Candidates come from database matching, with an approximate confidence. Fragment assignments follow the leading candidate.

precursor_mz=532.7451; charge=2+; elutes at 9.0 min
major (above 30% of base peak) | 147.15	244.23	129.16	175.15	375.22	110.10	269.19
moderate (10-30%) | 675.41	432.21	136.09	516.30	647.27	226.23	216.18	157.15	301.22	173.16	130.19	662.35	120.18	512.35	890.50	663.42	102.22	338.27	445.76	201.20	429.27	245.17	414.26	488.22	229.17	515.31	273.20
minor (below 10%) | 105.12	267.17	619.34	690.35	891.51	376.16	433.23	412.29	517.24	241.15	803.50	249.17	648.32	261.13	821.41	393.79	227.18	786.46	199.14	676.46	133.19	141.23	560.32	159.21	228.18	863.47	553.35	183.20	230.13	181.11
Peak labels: [(244.23, "y2 +PK"), (375.22, "y3 +M"), (512.35, "y4 +H"), (675.41, "y5 +Y"), (338.27, "y5^2"), (803.50, "y6 +Q"), (890.50, "y7 +S"), (445.76, "y7^2"), (175.15, "b2 +SS"), (553.35, "b5 +SQY"), (690.35, "b6 +H"), (821.41, "b7 +M"), (129.16, "y1-H2O"), (226.23, "y2-H2O"), (786.46, "y6-NH3"), (157.15, "b2-H2O"), (662.35, "a6"), (147.15, "y1 or a2"), (110.10, "imm H"), (136.09, "imm Y"), (376.16, "y3 13C"), (676.46, "y5 13C"), (891.51, "y7 13C")]
Interpretation: SSSQYHMPK
Assignment confidence: high, 99%
Chemical formula: C45H69N13O15S; Calculated mass: 1063.4757 Da; Mass error: -0.0 ppm; Intensity explained: 56%; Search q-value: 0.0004; Source protein: Hexamerin 70c (Hex70c, A0A8U1C2Y4); Protein positions: 246-254; Protein's organism: Apis mellifera; Residues the ladder does not order: P8-K9

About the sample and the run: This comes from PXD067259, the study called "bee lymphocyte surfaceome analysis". Species: Apis mellifera. Sample details: material: hemocytes; extract: cell-surface tryptic shaving peptides. For digestion, trypsin was used. Instrument and fragmentation method: Orbitrap Exploris 240, HCD. MS2 resolution: low (0.5 m/z tolerance).